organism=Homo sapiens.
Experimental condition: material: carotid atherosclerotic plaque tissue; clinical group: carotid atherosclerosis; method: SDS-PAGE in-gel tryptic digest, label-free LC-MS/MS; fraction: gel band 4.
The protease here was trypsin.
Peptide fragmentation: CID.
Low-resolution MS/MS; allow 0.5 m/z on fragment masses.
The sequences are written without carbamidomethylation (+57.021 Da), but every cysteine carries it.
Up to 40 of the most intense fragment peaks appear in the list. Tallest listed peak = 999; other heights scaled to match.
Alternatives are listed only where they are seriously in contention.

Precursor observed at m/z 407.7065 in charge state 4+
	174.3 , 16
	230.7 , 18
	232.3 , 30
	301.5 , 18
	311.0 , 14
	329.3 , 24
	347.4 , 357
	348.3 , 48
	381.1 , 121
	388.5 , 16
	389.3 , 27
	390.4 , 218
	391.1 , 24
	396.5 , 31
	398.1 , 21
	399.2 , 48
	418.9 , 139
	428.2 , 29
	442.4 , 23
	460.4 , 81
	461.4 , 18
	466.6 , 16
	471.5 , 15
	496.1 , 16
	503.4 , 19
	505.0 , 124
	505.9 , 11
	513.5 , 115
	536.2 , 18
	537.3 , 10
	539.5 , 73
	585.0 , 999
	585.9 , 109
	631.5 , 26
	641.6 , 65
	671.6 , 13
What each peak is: [(232.3, "y2 +GR"), (347.4, "y3 +N(+0.98)"), (460.4, "y4 +I"), (505.0, "b9^2"), (585.0, "b10^2 +C"), (390.4, "b10^3"), (641.6, "b11^2 +I"), (329.3, "y3-18"), (442.4, "y4-18"), (461.4, "y4 13C")]
Possible sequences:
  GKEGWIHTVCIN(+0.98)GR, high
PTMs: deamidation on N12
Molecular formula: C70H110N22O21S
Share of listed intensity explained: 66%
Cleavages seen: 4 of 13
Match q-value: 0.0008
Measured neutral mass: 1626.797 Da